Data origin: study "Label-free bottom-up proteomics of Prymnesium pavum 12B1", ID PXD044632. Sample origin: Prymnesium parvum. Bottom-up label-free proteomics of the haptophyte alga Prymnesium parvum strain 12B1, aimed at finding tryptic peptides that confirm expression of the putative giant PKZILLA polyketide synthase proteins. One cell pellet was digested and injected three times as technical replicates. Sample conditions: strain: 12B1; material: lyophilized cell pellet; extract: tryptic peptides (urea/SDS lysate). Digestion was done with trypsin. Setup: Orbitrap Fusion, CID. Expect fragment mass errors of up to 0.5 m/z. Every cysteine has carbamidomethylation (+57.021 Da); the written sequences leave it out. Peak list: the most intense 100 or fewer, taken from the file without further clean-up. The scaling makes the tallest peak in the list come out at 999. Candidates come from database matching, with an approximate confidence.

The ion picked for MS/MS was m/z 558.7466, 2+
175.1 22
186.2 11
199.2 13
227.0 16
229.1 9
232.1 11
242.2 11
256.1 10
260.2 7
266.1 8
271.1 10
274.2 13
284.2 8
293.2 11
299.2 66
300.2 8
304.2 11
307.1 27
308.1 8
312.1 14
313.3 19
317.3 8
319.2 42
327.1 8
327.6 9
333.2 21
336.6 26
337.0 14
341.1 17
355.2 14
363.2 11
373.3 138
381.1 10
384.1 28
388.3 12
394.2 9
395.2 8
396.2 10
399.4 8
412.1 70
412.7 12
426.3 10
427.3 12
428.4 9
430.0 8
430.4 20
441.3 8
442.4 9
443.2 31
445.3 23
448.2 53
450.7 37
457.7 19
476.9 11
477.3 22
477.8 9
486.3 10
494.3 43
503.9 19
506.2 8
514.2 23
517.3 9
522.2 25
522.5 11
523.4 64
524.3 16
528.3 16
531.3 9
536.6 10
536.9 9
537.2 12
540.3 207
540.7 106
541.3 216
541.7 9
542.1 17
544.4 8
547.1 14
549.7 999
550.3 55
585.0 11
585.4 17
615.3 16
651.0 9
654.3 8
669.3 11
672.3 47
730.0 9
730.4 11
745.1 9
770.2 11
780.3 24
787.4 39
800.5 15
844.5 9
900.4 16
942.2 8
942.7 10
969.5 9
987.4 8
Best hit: ESLDSHESGR
Posterior probability: 99%
Other possibilities: none
Modifications: none
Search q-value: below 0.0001
Protein: Centrosomal protein of 162 kDa (AB1Y20_020749, A0AB34JYA7)
Position in protein: 64-73
Measured neutral mass: 1115.479 Da
Order not shown by the fragments: S5-H6
Fragment annotation:
precursor-H2O++	549.7
y(4)+	448.2
y(6)+	672.3
y(9)++	494.3
y(3)+	319.2
y(7)+	787.4
y(8)++	450.7
b(8)++	443.2
y(6)++	336.6
b(7)-H2O+	780.3
b(5)-H2O+	514.2
b(4)+	445.3
y(1)+	175.1
y(4)-H2O+	430.4